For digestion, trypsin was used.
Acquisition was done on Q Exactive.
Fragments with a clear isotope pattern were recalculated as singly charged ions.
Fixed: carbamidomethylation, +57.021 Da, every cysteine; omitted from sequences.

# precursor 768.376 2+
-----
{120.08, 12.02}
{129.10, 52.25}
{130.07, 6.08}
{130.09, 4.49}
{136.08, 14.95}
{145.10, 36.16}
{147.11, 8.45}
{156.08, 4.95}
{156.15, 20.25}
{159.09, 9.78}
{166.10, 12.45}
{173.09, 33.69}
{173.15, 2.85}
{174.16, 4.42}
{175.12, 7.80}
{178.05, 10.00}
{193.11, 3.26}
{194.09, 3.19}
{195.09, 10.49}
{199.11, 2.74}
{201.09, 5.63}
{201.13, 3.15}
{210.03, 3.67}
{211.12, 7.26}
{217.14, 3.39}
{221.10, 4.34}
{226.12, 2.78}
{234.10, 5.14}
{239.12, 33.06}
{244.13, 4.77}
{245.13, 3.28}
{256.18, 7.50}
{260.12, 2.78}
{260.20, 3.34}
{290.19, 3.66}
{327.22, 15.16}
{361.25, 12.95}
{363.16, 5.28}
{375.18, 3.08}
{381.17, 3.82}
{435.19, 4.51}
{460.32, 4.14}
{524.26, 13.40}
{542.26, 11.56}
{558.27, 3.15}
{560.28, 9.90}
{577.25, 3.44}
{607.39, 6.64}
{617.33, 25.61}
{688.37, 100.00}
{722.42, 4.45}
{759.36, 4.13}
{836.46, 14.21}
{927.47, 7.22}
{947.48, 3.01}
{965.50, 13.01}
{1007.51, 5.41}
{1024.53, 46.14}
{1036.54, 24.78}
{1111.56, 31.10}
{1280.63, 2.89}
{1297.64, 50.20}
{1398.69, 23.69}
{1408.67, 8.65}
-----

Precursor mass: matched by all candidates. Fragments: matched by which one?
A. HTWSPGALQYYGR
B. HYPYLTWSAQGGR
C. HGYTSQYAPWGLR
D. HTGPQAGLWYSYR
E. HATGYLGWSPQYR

Final answer: A, HTWSPGALQYYGR. b and y ions that find a matching peak: 8 for A, 2 for B, 3 for C, 4 for D and 2 for E.

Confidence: very high
Assignments: [(136.08, "Y immonium"), (159.09, "W immonium"), (175.12, "y1+"), (211.12, "a2+"), (221.10, "b2-H2O+"), (226.12, "int PGA"), (239.12, "b2+"), (558.27, "y4+"), (927.47, "y8+"), (1007.51, "y9-NH3+"), (1024.53, "y9+"), (1111.56, "y10+"), (1280.63, "y11-NH3+"), (1297.64, "y11+"), (1398.69, "y12+")]